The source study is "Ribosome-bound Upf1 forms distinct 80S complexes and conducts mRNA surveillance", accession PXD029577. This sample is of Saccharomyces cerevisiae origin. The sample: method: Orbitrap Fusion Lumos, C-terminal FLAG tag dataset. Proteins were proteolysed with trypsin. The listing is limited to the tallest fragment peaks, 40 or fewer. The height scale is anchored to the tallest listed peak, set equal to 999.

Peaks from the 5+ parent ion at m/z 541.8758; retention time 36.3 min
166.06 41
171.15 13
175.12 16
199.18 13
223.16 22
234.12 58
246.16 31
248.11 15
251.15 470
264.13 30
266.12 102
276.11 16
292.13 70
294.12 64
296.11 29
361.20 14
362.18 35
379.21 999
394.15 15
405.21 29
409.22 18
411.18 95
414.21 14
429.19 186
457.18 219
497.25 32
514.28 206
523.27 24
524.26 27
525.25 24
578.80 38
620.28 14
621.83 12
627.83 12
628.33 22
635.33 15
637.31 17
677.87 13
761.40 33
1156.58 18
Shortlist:
* FKELFHPEQLINGKEDAANNYAR as its M+1 isotope	likely
* FKELFHPEQLIN(deam)GKEDAANNYAR	long shot
Organism: Saccharomyces cerevisiae
Neutral mass: 2704.343 Da (M+1 peak)
Peaks accounted for, assuming the first:
175.12	y1
246.16	y2
409.22	y3
523.27	y4
637.31	y5
405.21	b3
1156.58	b9
578.80	b9++
635.33	b10++
620.28	y5-NH3